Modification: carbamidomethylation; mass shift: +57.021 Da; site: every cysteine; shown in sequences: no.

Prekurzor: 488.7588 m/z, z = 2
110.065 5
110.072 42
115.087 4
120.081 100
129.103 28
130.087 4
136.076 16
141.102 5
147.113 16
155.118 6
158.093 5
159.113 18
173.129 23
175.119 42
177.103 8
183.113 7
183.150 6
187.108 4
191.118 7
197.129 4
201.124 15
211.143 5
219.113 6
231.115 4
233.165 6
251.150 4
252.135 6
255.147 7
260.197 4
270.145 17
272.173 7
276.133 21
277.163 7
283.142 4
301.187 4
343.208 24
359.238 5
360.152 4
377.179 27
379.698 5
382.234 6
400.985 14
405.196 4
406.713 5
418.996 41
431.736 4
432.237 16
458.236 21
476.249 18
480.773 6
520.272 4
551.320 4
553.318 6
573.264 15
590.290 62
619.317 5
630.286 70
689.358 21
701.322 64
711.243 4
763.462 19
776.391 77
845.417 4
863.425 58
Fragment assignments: y1-NH3 (158.093); a2 (173.129); y1 (175.119); b2-H2O (183.113); b2 (201.124); b3-H2O (270.145); y3-NH3 (360.152); y3 (377.179); y7-H2O^2 (379.698); y4-H2O (458.236); y4 (476.249); y5-NH3 (573.264); y5 (590.290); y6 (689.358); y7 (776.391); y8-H2O (845.417); y8 (863.425)
Best hit: LSSVNVSDR, 0.99
Elemental formula: C39H69N13O16; Matched intensity: 39%; Protein match: Serine/threonine-protein phosphatase 6 regulatory ankyrin repeat subunit B (ANKRD44, Q8N8A2); Organism: Homo sapiens; Residues the ladder does not order: S7-D8

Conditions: The sample material stems from Homo sapiens. How were the ions fragmented? By HCD.